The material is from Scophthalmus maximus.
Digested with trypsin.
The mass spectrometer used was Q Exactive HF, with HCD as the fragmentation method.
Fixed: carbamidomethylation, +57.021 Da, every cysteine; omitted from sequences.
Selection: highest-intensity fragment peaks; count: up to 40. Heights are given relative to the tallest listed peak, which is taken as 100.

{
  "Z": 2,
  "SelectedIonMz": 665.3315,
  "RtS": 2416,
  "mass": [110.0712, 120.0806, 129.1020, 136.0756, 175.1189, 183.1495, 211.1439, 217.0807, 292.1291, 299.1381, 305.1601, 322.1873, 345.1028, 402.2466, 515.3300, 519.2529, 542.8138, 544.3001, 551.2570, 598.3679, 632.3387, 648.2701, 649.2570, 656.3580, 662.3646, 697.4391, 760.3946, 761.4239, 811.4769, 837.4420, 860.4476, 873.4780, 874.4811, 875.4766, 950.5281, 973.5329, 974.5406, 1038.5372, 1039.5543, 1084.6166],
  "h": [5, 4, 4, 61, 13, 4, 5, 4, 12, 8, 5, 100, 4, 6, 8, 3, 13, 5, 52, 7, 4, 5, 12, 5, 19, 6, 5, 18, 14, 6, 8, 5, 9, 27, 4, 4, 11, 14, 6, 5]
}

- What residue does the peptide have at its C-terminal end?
  It is arginine (R).

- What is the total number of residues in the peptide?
  Its length is 11 residues.

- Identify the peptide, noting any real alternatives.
  1) GAYYNVM[Oxidation]INLR, secure

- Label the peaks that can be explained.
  [(136.0756, "Y immonium"), (175.1189, "y1"), (292.1291, "b3"), (402.2466, "y3"), (515.3300, "y4"), (598.3679, "y5-CH4SO"), (662.3646, "y5"), (697.4391, "y6-CH4SO"), (811.4769, "y7-CH4SO"), (875.4766, "y7"), (974.5406, "y8-CH4SO"), (1038.5372, "y8")]

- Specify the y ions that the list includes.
  y1, y3, y4, y5, y7 and y8.

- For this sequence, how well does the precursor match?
  Calculation gives m/z 665.3346, hence an error of -4.7 ppm.

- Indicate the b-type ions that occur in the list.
  b3.

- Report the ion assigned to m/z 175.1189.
  The peak at m/z 175.1189 is assigned to y1, which represents the last residue (R), charge 1+.